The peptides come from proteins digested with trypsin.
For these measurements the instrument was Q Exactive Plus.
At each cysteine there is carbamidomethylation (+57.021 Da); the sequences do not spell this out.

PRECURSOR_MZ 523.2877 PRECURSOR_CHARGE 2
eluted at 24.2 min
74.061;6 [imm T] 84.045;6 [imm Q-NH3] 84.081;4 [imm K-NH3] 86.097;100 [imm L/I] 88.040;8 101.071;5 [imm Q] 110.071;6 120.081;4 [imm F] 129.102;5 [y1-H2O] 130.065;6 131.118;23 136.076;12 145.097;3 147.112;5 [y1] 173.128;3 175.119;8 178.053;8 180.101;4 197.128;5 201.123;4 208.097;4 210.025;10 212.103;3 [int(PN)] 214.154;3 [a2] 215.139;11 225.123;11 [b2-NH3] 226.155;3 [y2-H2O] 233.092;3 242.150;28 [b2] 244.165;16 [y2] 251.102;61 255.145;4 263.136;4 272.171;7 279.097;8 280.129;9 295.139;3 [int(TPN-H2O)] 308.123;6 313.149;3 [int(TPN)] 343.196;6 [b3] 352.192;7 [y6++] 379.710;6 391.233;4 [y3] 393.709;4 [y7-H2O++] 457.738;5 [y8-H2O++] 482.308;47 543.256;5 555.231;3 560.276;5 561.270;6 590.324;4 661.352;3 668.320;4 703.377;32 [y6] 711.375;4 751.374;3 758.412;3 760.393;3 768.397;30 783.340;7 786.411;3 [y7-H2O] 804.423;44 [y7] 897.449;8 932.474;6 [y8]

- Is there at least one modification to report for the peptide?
  No.

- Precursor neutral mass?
  Evaluating 2 × (m/z − 1.00728) gives 1044.561 Da.

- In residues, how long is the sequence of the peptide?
  9 amino acid residues.

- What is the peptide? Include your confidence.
    LQTPNTFPK (99%)

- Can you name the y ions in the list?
  y1, y2, y3, y6, y7 and y8.

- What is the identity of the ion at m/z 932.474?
  Ion: y8. m/z: 932.474. Corresponds to the last 8 residues (QTPNTFPK), charge 1+.

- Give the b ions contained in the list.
  b2 and b3.

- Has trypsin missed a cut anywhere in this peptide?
  No missed sites.